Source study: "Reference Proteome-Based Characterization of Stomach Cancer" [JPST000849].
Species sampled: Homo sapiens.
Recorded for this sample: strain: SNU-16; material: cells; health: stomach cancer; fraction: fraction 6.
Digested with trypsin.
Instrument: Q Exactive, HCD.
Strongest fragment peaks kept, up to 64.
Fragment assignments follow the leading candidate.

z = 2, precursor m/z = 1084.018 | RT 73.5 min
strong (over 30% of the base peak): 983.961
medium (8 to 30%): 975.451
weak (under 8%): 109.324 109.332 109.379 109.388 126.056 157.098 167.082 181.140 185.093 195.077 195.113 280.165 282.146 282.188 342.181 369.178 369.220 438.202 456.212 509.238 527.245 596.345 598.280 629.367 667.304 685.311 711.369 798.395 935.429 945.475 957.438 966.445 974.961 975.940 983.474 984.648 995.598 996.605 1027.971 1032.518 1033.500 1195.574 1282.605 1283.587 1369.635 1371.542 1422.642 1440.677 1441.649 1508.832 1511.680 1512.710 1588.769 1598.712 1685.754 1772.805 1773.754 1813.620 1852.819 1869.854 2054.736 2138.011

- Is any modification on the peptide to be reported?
  Yes, the peptide has a heavy SILAC label on R21.

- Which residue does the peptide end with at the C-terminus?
  Arginine, written R.

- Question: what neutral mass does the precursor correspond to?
  Result 2166.021 Da; calc: (m/z − 1.00728) × 2.

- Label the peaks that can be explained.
  m/z 181.14: y1 +R(+6)
m/z 282.19: y2 +T
m/z 369.22: y3 +S
m/z 596.35: y5 +LN
m/z 711.37: y6 +D
m/z 945.48: y8 +FS
m/z 1032.52: y9 +S
m/z 1195.57: y10 +Y
m/z 598.28: y10^2
m/z 1282.61: y11 +S
m/z 685.31: y12^2 +S
m/z 1440.68: y13 +A
m/z 1511.68: y14 +A
m/z 1598.71: y15 +S
m/z 1685.75: y16 +S
m/z 1772.81: y17 +S
m/z 1869.85: y18 +P
m/z 935.43: y18^2
m/z 983.96: y19^2 +P
m/z 798.40: b9
m/z 1369.64: b14
m/z 1422.64: y13-H2O
m/z 1852.82: y18-NH3
m/z 974.96: y19-H2O^2
m/z 975.45: y19-NH3^2
m/z 280.17: b3-H2O
m/z 157.10: SP-CO internal
m/z 167.08: SP-H2O internal
m/z 185.09: SP internal
m/z 195.11: PP internal
m/z 282.15: SPP internal
m/z 369.18: SPPS internal
m/z 456.21: PPSSS internal
m/z 527.25: PPSSSA internal

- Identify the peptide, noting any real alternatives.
  LSPPSSSAASSYSFSDLNSTR(+6)
Estimated confidence: 0.99
Also possible: none close

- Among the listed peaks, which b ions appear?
  b9 and b14.

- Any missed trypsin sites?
  None were missed.